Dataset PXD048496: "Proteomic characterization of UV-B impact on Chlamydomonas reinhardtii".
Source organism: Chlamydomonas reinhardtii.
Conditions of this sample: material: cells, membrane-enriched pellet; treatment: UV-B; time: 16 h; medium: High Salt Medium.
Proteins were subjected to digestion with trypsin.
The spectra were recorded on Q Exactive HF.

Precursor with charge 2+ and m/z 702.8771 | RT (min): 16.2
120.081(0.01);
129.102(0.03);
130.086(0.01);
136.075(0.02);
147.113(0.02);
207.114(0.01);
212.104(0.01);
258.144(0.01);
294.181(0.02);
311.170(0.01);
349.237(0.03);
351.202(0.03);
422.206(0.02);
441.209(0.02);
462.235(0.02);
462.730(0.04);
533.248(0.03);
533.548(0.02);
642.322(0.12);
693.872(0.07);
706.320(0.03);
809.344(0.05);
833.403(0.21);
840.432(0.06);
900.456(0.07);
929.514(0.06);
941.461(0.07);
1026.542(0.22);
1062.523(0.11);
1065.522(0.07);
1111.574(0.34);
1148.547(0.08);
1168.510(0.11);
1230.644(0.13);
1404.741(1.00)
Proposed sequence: RPAESTPTTLGFK
Assignment confidence: 0.99
Chemical formula: C62H101N17O20
Cleavages seen: 6 of 12
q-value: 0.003
From protein: Uncharacterized protein (CHLRE_02g085950v5, A0A2K3E0W8)
Taxon: Chlamydomonas reinhardtii
Residues whose order the peaks leave open: R1-T6, P7-T8
Ion assignments:
120.081(0.01) = immonium F;
129.102(0.03) = y1-H2O;
130.086(0.01) = y1-NH3;
136.075(0.02) = unknown;
147.113(0.02) = y1;
207.114(0.01) = unknown;
212.104(0.01) = unknown;
258.144(0.01) = unknown;
294.181(0.02) = y2;
311.170(0.01) = unknown;
349.237(0.03) = unknown;
351.202(0.03) = y3;
422.206(0.02) = unknown;
441.209(0.02) = unknown;
462.235(0.02) = b9-H2O²⁺;
462.730(0.04) = b9-NH3²⁺;
533.248(0.03) = unknown;
533.548(0.02) = unknown;
642.322(0.12) = b6;
693.872(0.07) = precursor-H2O²⁺;
706.320(0.03) = unknown;
809.344(0.05) = unknown;
833.403(0.21) = unknown;
840.432(0.06) = b8;
900.456(0.07) = unknown;
929.514(0.06) = unknown;
941.461(0.07) = b9;
1026.542(0.22) = unknown;
1062.523(0.11) = unknown;
1065.522(0.07) = unknown;
1111.574(0.34) = b11;
1148.547(0.08) = unknown;
1168.510(0.11) = unknown;
1230.644(0.13) = y12-H2O;
1404.741(1.00) = precursor